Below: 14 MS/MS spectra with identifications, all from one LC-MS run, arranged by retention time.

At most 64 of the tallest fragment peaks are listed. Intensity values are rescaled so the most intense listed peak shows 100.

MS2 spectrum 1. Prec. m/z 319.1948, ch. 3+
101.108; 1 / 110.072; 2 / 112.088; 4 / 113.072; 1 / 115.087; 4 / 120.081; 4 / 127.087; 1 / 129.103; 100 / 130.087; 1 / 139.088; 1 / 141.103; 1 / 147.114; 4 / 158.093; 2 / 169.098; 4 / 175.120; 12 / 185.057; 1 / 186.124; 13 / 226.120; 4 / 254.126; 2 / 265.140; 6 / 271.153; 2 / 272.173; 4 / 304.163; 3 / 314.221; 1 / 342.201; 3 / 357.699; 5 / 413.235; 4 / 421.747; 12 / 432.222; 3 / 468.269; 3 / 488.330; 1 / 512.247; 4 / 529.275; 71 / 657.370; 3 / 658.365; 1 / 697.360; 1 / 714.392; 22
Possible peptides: {"LKGKPQER": "99%"}
Order not fixed by the main ion series: none
Marked peaks: 529.275 -> y4, 714.392 -> y6, 186.124 -> KG internal, 175.120 -> y1, 421.747 -> y7++, 265.140 -> y4++, 357.699 -> y6++, 112.088 -> Imm-R-NH3, 512.247 -> y4-NH3, 413.235 -> y7-NH3++, 226.120 -> PQ internal, 304.163 -> y2, 432.222 -> y3, 657.370 -> y5, 158.093 -> y1-NH3, 314.221 -> KGK internal, 697.360 -> y6-NH3, 141.103 -> b3-H2O++, 101.108 -> Imm-K

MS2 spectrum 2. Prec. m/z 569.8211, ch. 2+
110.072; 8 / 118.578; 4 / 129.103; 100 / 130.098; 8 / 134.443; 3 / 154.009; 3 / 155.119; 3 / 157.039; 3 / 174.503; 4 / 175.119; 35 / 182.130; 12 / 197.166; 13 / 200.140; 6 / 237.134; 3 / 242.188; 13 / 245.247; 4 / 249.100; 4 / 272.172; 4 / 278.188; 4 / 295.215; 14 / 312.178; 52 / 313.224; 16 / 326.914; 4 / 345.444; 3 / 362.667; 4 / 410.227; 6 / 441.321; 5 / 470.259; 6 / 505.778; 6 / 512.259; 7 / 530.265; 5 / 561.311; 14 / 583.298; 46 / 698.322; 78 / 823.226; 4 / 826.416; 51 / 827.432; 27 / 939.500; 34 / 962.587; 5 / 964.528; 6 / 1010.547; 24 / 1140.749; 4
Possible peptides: {"KALKDAAEHR": "99%"}
Order not fixed by the main ion series: A7-E8
Marked peaks: 698.322 -> y6, 312.178 -> y2, 826.416 -> y7, 583.298 -> y5, 175.119 -> y1, 939.500 -> y8, 1010.547 -> y9, 313.224 -> b3, 295.215 -> b3-H2O, 561.311 -> prec-NH3++, 242.188 -> LK internal, 182.130 -> b2-H2O, 110.072 -> Imm-H, 512.259 -> y4, 470.259 -> y8++, 200.140 -> b2, 964.528 -> b9, 505.778 -> y9++, 441.321 -> b4

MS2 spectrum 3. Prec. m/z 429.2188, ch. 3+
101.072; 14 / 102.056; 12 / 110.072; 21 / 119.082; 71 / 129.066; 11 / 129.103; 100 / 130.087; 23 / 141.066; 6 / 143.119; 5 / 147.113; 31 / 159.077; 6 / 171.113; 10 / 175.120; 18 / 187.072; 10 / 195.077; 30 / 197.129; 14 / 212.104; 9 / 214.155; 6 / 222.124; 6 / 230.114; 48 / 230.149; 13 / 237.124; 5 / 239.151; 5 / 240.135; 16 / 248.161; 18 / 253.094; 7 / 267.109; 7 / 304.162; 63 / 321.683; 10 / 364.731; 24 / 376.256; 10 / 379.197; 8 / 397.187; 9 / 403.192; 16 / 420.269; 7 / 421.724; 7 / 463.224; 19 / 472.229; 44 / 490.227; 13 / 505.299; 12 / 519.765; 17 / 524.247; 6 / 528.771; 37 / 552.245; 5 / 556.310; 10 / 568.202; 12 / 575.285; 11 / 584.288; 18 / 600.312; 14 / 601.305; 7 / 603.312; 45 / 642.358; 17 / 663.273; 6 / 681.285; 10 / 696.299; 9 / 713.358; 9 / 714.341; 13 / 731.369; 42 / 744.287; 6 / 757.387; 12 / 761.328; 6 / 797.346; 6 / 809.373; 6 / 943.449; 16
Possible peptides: {"TQLGEDHEKTK": "99%"}
Order not fixed by the main ion series: T1-Q2, G4-E5
Marked peaks: 129.103 -> y1-H2O, 230.114 -> b2, 472.229 -> y8++, 528.771 -> y9++, 147.113 -> y1, 130.087 -> y1-NH3, 110.072 -> Imm-H, 463.224 -> y8-H2O++, 584.288 -> y10-NH3++, 248.161 -> y2, 642.358 -> y5, 519.765 -> y9-H2O++, 943.449 -> y8, 101.072 -> Imm-Q, 230.149 -> y2-H2O, 505.299 -> y4, 102.056 -> Imm-E, 757.387 -> y6, 376.256 -> y3, 321.683 -> y5++, 212.104 -> b2-H2O, 379.197 -> y6++

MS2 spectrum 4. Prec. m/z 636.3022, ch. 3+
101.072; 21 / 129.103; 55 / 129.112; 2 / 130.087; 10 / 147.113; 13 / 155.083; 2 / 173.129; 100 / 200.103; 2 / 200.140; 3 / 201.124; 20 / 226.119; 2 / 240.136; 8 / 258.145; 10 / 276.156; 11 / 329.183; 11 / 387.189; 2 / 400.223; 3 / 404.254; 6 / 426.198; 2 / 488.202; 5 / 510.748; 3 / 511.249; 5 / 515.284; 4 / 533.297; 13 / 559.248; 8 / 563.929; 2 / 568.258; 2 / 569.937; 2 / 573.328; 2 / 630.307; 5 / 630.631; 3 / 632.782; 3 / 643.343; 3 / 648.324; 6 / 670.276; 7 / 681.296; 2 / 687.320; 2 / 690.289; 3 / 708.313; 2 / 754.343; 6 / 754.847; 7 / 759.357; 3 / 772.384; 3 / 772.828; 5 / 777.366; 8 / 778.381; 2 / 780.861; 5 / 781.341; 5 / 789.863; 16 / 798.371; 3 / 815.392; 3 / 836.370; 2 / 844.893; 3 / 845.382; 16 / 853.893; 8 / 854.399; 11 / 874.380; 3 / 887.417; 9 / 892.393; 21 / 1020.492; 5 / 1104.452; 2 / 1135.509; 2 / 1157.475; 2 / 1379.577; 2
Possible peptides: {"SLQAKDEDKDEDEKEK": "99%"}
Order not fixed by the main ion series: S1-L2
Marked peaks: 173.129 -> a2, 129.103 -> y1-H2O, 101.072 -> Imm-Q, 892.393 -> y7, 201.124 -> b2, 789.863 -> y13++, 845.382 -> y14-NH3++, 147.113 -> y1, 533.297 -> y4, 854.399 -> y14++ M+1, 276.156 -> y2, 329.183 -> b3, 258.145 -> y2-H2O, 130.087 -> y1-NH3, 887.417 -> b8, 853.893 -> y14++, 777.366 -> y6, 754.847 -> y12++ M+1, 404.254 -> y3, 754.343 -> y12++, 648.324 -> y5, 1020.492 -> y8, 781.341 -> y13-NH3++, 780.861 -> y13-H2O++, 488.202 -> KDED internal, 515.284 -> y4-H2O, 844.893 -> y14-H2O++, 630.631 -> prec-NH3+++, 690.289 -> y11++, 400.223 -> b4, 759.357 -> y6-H2O, 632.782 -> y10++, 510.748 -> y8++, 643.343 -> b6, 874.380 -> y7-H2O, 200.140 -> AK internal, 772.384 -> b7, 1379.577 -> y11, 200.103 -> QA internal, 1135.509 -> y9, 681.296 -> y11-H2O++, 568.258 -> y9++, 387.189 -> EKE internal

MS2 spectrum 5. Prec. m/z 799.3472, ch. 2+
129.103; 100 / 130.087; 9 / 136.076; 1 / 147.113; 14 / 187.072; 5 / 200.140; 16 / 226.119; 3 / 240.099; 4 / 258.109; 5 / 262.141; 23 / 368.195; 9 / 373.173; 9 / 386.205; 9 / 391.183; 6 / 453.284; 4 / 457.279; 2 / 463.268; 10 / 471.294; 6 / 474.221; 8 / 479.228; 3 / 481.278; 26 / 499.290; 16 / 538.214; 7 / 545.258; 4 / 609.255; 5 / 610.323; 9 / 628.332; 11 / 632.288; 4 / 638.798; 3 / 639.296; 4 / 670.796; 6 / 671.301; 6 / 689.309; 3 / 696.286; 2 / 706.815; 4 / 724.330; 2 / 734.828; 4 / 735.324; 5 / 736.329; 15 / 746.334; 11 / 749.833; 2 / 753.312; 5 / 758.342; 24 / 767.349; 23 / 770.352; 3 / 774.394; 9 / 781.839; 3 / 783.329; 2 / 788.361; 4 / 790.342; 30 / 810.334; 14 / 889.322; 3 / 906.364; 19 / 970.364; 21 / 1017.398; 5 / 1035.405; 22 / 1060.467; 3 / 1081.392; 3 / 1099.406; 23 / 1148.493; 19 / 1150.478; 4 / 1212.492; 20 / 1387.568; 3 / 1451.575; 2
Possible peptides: {"EGAKLEC[Carbamidomethyl]GGSAM[Oxidation]EDK": "99%"}
Order not fixed by the main ion series: none
Marked peaks: 129.103 -> y1-H2O, 790.342 -> prec-H2O++, 481.278 -> b5-H2O, 767.349 -> prec-CH4SO++, 262.141 -> y2, 1099.406 -> y10, 1035.405 -> y10-CH4SO, 970.364 -> y9, 1212.492 -> y11, 1148.493 -> y11-CH4SO, 906.364 -> y9-CH4SO, 200.140 -> AK internal, 499.290 -> b5, 810.334 -> y8, 147.113 -> y1, 628.332 -> b6, 746.334 -> y8-CH4SO, 373.173 -> y3-H2O, 610.323 -> b6-H2O, 130.087 -> y1-NH3, 386.205 -> b4, 368.195 -> b4-H2O, 474.221 -> y4-CH4SO, 538.214 -> y4, 671.301 -> y12++ M+1, 391.183 -> y3, 471.294 -> a5, 670.796 -> y12++, 187.072 -> b2, 735.324 -> y14++ M+1, 753.312 -> y7, 258.109 -> b3, 609.255 -> y5, 545.258 -> y5-CH4SO, 734.828 -> y14++, 240.099 -> b3-H2O, 632.288 -> y6-CH4SO, 788.361 -> b7, 639.296 -> y12-CH4SO++ M+1, 1081.392 -> y10-H2O, 638.798 -> y12-CH4SO++, 770.352 -> b7-H2O, 689.309 -> y7-CH4SO, 1060.467 -> b11, 1451.575 -> b14, 696.286 -> y6

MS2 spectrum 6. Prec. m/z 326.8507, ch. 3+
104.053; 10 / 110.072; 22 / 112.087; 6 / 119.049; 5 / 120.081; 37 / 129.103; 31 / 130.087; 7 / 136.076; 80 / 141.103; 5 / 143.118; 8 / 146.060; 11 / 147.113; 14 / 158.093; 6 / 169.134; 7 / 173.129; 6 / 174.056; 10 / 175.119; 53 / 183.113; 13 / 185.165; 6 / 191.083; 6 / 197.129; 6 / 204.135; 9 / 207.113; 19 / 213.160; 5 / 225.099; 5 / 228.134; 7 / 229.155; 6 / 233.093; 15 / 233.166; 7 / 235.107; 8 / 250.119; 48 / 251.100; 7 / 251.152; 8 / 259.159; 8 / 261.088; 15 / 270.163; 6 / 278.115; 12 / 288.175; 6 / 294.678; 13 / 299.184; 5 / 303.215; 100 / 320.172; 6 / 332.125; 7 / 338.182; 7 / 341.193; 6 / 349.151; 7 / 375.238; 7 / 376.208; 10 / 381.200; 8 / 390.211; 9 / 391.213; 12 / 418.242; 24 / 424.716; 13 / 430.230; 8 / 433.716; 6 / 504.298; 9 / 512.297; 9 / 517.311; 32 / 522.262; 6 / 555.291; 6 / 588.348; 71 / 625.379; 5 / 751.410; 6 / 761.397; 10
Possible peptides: {"LNYAVDKR": "99%"}
Order not fixed by the main ion series: L1-N2
Marked peaks: 303.215 -> y2, 136.076 -> Imm-Y, 588.348 -> y5, 175.119 -> y1, 250.119 -> NY-CO internal, 517.311 -> y4, 418.242 -> y3, 207.113 -> YA-CO internal, 294.678 -> y5++, 424.716 -> y7-NH3++, 278.115 -> NY internal, 376.208 -> y6++, 259.159 -> y4++, 235.107 -> YA internal, 349.151 -> NYA internal, 228.134 -> b2, 112.087 -> Imm-R-NH3, 751.410 -> y6, 158.093 -> y1-NH3

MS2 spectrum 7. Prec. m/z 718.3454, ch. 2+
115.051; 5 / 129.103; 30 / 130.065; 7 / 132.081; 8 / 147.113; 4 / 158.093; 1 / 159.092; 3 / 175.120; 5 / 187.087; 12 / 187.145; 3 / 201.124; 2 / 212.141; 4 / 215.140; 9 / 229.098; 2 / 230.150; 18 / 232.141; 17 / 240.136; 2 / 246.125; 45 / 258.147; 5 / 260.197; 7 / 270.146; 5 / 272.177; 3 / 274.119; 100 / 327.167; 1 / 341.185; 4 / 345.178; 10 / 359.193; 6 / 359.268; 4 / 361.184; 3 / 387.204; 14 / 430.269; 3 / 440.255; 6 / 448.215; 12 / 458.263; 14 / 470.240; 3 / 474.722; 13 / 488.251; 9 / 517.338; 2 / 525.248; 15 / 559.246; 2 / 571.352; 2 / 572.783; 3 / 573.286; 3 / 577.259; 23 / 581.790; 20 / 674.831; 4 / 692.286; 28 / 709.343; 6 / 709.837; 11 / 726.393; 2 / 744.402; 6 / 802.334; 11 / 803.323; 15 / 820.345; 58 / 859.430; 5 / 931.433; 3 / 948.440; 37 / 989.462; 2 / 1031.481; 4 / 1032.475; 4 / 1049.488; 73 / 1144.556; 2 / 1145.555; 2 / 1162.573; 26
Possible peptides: {"SWITKQDESEGR": "99%"}
Order not fixed by the main ion series: none
Marked peaks: 274.119 -> b2, 1049.488 -> y9, 820.345 -> y7, 246.125 -> a2, 948.440 -> y8, 692.286 -> y6, 1162.573 -> y10, 577.259 -> y5, 581.790 -> y10++, 230.150 -> TK internal, 232.141 -> y2, 525.248 -> y9++, 803.323 -> y7-NH3, 387.204 -> b3, 474.722 -> y8++, 448.215 -> y4, 709.837 -> prec-NH3++, 802.334 -> y7-H2O, 488.251 -> b4, 215.140 -> IT internal, 744.402 -> b6, 709.343 -> prec-H2O++, 175.120 -> y1, 859.430 -> b7, 674.831 -> y11++, 1031.481 -> y9-H2O, 212.141 -> TK-H2O internal, 573.286 -> y10-H2O++ M+1, 470.240 -> b4-H2O, 361.184 -> y3, 159.092 -> Imm-W, 187.145 -> IT-CO internal, 572.783 -> y10-H2O++, 1145.555 -> y10-NH3, 1144.556 -> y10-H2O, 559.246 -> y5-H2O, 726.393 -> b6-H2O, 158.093 -> y1-NH3

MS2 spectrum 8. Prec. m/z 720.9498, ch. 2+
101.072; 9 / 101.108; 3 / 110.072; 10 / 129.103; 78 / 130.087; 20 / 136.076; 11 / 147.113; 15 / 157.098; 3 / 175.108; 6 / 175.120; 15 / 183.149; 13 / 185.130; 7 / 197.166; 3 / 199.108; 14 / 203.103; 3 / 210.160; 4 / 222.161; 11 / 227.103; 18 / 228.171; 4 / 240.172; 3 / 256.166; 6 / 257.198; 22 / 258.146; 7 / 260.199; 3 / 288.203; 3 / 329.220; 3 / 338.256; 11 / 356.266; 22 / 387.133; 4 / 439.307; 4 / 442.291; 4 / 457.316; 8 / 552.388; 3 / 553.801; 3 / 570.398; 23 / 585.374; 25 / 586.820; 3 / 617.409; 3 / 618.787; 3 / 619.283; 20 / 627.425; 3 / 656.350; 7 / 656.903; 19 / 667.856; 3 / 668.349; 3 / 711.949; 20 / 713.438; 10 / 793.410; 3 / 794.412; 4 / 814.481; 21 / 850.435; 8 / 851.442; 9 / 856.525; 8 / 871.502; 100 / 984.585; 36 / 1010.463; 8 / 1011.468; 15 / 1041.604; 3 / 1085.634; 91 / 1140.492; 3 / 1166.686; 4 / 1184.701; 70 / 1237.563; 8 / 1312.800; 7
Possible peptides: {"KKVTLGTQPTVLR": "99%"}
Order not fixed by the main ion series: P9-V11
Marked peaks: 871.502 -> y8, 1085.634 -> y10, 1184.701 -> y11, 984.585 -> y9, 585.374 -> y5, 570.398 -> b5, 257.198 -> b2, 356.266 -> b3, 814.481 -> y7, 711.949 -> prec-H2O++, 656.903 -> y12++, 175.120 -> y1, 199.108 -> PT internal, 338.256 -> b3-H2O, 713.438 -> y6, 101.072 -> Imm-Q, 856.525 -> b8, 457.316 -> b4, 1312.800 -> y12, 228.171 -> KV internal, 439.307 -> b4-H2O, 1166.686 -> y11-H2O, 552.388 -> b5-H2O, 240.172 -> b2-NH3, 101.108 -> a1, 627.425 -> b6, 288.203 -> y2, 329.220 -> KVT internal

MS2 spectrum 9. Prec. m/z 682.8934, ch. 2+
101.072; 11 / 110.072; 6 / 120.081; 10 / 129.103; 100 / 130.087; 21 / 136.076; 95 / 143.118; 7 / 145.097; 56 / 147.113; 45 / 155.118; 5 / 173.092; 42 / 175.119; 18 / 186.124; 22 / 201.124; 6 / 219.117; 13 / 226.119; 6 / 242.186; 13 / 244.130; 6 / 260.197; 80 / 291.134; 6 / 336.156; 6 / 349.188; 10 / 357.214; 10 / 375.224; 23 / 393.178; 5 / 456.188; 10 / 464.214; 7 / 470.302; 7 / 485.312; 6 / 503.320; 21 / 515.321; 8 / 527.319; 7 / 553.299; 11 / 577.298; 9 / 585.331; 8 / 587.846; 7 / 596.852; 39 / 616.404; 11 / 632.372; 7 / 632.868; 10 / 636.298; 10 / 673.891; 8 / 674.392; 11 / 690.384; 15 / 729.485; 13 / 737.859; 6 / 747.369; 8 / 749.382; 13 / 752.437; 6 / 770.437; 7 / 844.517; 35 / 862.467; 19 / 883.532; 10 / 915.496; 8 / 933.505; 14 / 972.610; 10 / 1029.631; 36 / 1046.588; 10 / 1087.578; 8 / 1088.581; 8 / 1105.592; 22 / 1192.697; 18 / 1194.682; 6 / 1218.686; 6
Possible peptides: {"TAYGKDLIKDLK": "99%"}
Order not fixed by the main ion series: none
Marked peaks: 129.103 -> y1-H2O, 136.076 -> Imm-Y, 260.197 -> y2, 145.097 -> a2, 147.113 -> y1, 173.092 -> b2, 596.852 -> y10++, 1029.631 -> y9, 844.517 -> y7, 375.224 -> y3, 186.124 -> GK internal, 1105.592 -> b10, 130.087 -> y1-NH3, 503.320 -> y4, 862.467 -> b8, 1192.697 -> y10, 242.186 -> y2-H2O, 729.485 -> y6, 749.382 -> b7, 616.404 -> y5, 553.299 -> b10++, 674.392 -> prec-H2O++ M+1, 349.188 -> YGK internal, 632.868 -> y11++ M+1, 636.298 -> b6, 357.214 -> y3-H2O, 972.610 -> y8, 1088.581 -> b10-H2O M+1, 673.891 -> prec-H2O++, 515.321 -> y9++, 1087.578 -> b10-H2O, 587.846 -> y10-H2O++, 464.214 -> YGKD internal, 470.302 -> KDLI internal, 632.372 -> y11++, 485.312 -> y4-H2O, 336.156 -> b3, 244.130 -> KD internal, 1218.686 -> b11, 393.178 -> b4

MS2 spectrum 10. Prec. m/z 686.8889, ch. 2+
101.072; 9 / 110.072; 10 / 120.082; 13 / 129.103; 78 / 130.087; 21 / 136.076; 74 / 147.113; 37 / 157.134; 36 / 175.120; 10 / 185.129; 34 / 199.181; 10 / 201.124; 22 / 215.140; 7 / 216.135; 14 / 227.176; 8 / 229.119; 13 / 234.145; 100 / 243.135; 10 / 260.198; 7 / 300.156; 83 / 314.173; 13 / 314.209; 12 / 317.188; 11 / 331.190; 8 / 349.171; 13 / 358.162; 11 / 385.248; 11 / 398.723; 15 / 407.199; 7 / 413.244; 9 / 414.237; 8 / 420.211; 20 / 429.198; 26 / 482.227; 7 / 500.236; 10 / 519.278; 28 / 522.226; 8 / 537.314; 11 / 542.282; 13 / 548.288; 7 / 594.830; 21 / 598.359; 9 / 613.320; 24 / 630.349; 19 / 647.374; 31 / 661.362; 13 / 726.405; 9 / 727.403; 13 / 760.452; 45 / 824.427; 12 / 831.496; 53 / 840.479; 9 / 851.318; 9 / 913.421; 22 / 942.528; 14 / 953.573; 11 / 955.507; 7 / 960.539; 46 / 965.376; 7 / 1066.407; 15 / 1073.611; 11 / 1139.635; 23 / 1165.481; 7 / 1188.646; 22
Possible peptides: {"LADLEALKVADSK": "99%"}
Order not fixed by the main ion series: none
Marked peaks: 234.145 -> y2, 300.156 -> b3, 129.103 -> y1-H2O, 831.496 -> y8, 960.539 -> y9, 760.452 -> y7, 147.113 -> y1, 157.134 -> a2, 185.129 -> b2, 647.374 -> y6, 519.278 -> y5, 429.198 -> ADLE internal, 613.320 -> b6, 1139.635 -> b11, 201.124 -> DL-CO internal, 1188.646 -> y11, 130.087 -> y1-NH3, 594.830 -> y11++, 420.211 -> y4, 630.349 -> y12++, 216.135 -> y2-H2O, 942.528 -> y9-H2O, 542.282 -> b5, 229.119 -> DL internal, 349.171 -> y3, 314.173 -> LEA internal, 953.573 -> b9, 537.314 -> y10++, 358.162 -> DLE internal, 385.248 -> a4, 243.135 -> LE internal, 413.244 -> b4, 726.405 -> b7, 414.237 -> KVAD internal, 215.140 -> LE-CO internal

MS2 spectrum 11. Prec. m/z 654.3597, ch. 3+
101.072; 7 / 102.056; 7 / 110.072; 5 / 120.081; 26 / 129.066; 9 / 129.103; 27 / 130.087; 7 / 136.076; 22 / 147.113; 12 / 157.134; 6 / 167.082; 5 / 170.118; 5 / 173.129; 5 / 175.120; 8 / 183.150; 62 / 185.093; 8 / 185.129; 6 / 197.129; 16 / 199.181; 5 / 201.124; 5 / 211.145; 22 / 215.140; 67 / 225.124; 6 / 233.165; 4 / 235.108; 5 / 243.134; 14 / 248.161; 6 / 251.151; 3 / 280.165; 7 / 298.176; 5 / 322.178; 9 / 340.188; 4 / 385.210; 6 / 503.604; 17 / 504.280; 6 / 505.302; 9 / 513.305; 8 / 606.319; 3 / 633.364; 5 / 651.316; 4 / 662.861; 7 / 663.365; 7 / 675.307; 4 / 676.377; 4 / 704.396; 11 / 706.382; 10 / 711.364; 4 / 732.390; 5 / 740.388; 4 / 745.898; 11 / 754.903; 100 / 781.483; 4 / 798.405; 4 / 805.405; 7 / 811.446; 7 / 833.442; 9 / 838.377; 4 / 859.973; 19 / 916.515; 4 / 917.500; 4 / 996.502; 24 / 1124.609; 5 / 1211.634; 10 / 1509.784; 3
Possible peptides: {"EIPLPSLSKYEAQGSLTK": "99%"}
Order not fixed by the main ion series: G14-L16
Marked peaks: 754.903 -> y14++, 215.140 -> a2, 183.150 -> IP-CO internal, 129.103 -> y1-H2O, 996.502 -> y9, 136.076 -> Imm-Y, 211.145 -> IP internal, 859.973 -> y16++, 243.134 -> b2, 147.113 -> y1, 704.396 -> y7, 745.898 -> y14-H2O++, 1211.634 -> y11, 706.382 -> y13++, 322.178 -> b3-H2O, 505.302 -> y5, 833.442 -> y8, 513.305 -> PSLSK internal, 185.093 -> PS internal, 102.056 -> a1, 130.087 -> y1-NH3, 280.165 -> LPS-H2O internal, 663.365 -> y12++ M+1, 101.072 -> Imm-Q, 662.861 -> y12++, 811.446 -> y15++, 248.161 -> y2, 225.124 -> b2-H2O, 385.210 -> PSLS internal, 298.176 -> LPS internal, 1124.609 -> y10, 633.364 -> y6, 201.124 -> SL internal, 167.082 -> PS-H2O internal, 173.129 -> SL-CO internal, 340.188 -> b3, 916.515 -> y17++, 606.319 -> y11++

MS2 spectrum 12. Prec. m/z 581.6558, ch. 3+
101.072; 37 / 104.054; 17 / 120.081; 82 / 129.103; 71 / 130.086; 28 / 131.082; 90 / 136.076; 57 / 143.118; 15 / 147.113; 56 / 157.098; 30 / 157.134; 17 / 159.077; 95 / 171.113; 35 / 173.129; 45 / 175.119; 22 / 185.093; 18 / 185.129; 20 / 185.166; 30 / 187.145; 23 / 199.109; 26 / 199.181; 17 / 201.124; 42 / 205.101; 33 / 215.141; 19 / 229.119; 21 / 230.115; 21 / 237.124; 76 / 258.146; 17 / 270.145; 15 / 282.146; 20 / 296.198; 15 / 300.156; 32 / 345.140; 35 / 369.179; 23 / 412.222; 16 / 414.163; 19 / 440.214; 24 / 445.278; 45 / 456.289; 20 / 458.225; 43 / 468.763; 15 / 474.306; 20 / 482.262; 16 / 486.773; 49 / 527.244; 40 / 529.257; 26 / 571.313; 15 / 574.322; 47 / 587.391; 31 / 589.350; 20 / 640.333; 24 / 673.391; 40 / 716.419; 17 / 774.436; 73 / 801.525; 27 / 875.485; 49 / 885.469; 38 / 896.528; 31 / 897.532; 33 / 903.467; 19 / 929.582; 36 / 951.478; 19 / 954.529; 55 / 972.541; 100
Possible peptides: {"SAADLISLPTTVEGLQK": "99%"}
Order not fixed by the main ion series: S1-A2, S7-L8, G14-Q16
Marked peaks: 972.541 -> y9, 159.077 -> b2, 131.082 -> a2, 774.436 -> y7, 129.103 -> y1-H2O, 147.113 -> y1, 954.529 -> y9-H2O, 875.485 -> y8, 486.773 -> y9++, 574.322 -> y5, 445.278 -> y4, 173.129 -> IS-CO internal, 458.225 -> b5, 201.124 -> IS internal, 673.391 -> y6, 101.072 -> Imm-Q, 345.140 -> b4, 171.113 -> GL internal, 300.156 -> ADL internal, 130.086 -> y1-NH3, 199.109 -> PT internal, 440.214 -> b5-H2O, 640.333 -> b7-H2O, 229.119 -> DL internal, 230.115 -> b3, 258.146 -> y2-NH3, 571.313 -> b6, 143.118 -> GL-CO internal

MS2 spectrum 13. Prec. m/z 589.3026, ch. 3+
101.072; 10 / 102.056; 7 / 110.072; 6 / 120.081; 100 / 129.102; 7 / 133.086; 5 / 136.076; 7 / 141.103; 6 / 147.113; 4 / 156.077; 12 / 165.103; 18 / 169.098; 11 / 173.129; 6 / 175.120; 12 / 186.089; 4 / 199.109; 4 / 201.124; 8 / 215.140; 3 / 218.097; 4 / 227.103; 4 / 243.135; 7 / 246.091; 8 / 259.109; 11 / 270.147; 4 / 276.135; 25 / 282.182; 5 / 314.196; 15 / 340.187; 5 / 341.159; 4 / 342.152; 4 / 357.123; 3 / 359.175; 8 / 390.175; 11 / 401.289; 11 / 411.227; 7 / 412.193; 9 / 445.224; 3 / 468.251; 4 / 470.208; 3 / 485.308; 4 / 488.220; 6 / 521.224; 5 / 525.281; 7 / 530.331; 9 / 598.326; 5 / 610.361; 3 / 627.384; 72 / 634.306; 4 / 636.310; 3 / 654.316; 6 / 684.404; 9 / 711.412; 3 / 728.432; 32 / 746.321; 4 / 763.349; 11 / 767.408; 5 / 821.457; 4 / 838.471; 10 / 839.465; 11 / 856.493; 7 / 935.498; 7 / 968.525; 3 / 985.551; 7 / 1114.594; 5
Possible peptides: {"FQNMLEFQTPELLR": "99%"}
Order not fixed by the main ion series: F1-Q2
Marked peaks: 120.081 -> Imm-F, 627.384 -> y5, 728.432 -> y6, 276.135 -> b2, 314.196 -> y5++, 175.120 -> y1, 401.289 -> y3, 763.349 -> b6, 390.175 -> b3, 259.109 -> b2-NH3, 839.465 -> y7-NH3, 101.072 -> Imm-Q, 530.331 -> y4, 359.175 -> NML internal, 246.091 -> NM internal, 856.493 -> y7, 102.056 -> Imm-E, 243.135 -> LE internal, 985.551 -> y8-H2O, 488.220 -> NMLE internal, 1114.594 -> y9-H2O, 521.224 -> b4, 340.187 -> PEL internal, 199.109 -> TP internal, 634.306 -> b5, 218.097 -> NM-CO internal, 746.321 -> b6-NH3, 227.103 -> PE internal, 711.412 -> y6-NH3, 215.140 -> LE-CO internal, 610.361 -> y5-NH3

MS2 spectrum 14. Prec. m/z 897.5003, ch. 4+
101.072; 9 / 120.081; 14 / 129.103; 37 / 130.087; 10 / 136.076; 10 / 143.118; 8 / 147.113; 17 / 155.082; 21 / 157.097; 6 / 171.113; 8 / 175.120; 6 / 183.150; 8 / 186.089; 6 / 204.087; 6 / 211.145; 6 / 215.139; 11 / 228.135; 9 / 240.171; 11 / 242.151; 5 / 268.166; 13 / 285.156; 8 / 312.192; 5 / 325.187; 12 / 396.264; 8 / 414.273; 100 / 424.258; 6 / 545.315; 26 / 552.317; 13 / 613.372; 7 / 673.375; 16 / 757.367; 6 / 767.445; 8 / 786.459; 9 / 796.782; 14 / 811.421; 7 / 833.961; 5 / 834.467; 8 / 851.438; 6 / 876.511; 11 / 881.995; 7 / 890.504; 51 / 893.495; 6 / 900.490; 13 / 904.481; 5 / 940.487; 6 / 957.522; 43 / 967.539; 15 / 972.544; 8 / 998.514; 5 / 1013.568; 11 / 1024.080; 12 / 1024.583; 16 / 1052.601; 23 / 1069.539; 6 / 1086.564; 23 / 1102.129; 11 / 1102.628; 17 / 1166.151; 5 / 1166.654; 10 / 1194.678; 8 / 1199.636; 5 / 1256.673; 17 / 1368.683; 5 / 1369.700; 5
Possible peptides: {"VKGSLGATGEIKGPTVGGGLPGIGVQGLEGNLQMPGIK": "90%"}
Order not fixed by the main ion series: V1-A7, T8-E10, K12-G19, P21-G22, G30-N31, P35-I37
Marked peaks: 414.273 -> y4, 890.504 -> b20++, 957.522 -> y9, 129.103 -> y1-H2O, 545.315 -> y5, 1086.564 -> y10, 1052.601 -> b24++, 155.082 -> GP internal, 1102.628 -> b25++ M+1, 147.113 -> y1, 1256.673 -> y12, 673.375 -> y6, 1024.583 -> b23++ M+1, 967.539 -> b22++, 796.782 -> b27+++, 900.490 -> b10, 268.166 -> b3-NH3, 552.317 -> PGIGVQ internal, 325.187 -> GGLP internal, 1024.080 -> b23++, 1013.568 -> b11, 1102.129 -> b25++, 130.087 -> y1-NH3, 1166.654 -> b26++ M+1, 228.135 -> VQ internal, 786.459 -> y7, 101.072 -> Imm-Q, 834.467 -> b28+++, 171.113 -> LG internal, 143.118 -> LG-CO internal, 396.264 -> y4-H2O, 1194.678 -> b27++, 285.156 -> GVQ internal, 613.372 -> b7, 881.995 -> b20-NH3++, 424.258 -> PGIGV internal, 1069.539 -> y10-NH3, 211.145 -> b2-NH3, 186.089 -> QG internal, 940.487 -> y9-NH3, 157.097 -> VG internal, 833.961 -> b19++, 904.481 -> y18++, 242.151 -> LQ internal, 1199.636 -> y11, 1166.151 -> b26++

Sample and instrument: The sample originates from Homo sapiens. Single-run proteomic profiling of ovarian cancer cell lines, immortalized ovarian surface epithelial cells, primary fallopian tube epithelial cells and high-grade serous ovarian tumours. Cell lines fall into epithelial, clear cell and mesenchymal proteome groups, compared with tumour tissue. Sample conditions: material: cell line; strain: PEO1. Peptides were produced with trypsin as the protease. Precursors were fragmented using HCD.